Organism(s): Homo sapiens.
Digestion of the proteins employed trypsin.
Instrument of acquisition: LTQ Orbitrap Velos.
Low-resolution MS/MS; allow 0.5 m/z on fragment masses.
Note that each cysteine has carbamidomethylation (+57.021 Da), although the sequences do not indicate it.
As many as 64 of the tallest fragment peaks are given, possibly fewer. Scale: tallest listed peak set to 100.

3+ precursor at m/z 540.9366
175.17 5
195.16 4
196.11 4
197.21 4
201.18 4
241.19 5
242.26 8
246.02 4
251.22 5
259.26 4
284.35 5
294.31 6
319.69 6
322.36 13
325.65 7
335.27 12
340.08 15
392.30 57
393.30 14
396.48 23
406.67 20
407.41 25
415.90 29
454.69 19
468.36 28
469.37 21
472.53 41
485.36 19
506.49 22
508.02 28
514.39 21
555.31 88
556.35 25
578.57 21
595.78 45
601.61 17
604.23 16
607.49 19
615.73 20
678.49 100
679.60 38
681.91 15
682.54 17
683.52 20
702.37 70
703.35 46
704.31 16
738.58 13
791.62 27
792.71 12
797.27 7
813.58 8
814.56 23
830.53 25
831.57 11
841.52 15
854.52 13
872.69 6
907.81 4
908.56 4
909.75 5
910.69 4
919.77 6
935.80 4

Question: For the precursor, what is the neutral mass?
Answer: 1619.788 Da. Working: subtract the proton mass 1.00728 from the m/z, then multiply by 3.

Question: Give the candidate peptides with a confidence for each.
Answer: GHVLSLALQM(ox)YGCR (99%)

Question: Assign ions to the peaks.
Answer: b7 (678.49), y4 (555.31), y5 (702.37), y3 (392.30), y7^2 (472.53), b7 13C (679.60), y6^2 (415.90), y8^2 (508.02), b8 (791.62), y4 13C (556.35), y6 (830.53), b4 (407.41), b8^2 (396.48), b11^2 (615.73), b6 (607.49), b7^2 (340.08), y3 13C (393.30), y2 (335.27), b8 13C (792.71), y6 13C (831.57), b9 (919.77), b3 (294.31), y1 (175.17), b2 (195.16)

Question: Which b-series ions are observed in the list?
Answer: b2, b3, b4, b6, b7, b8, b9 and b11.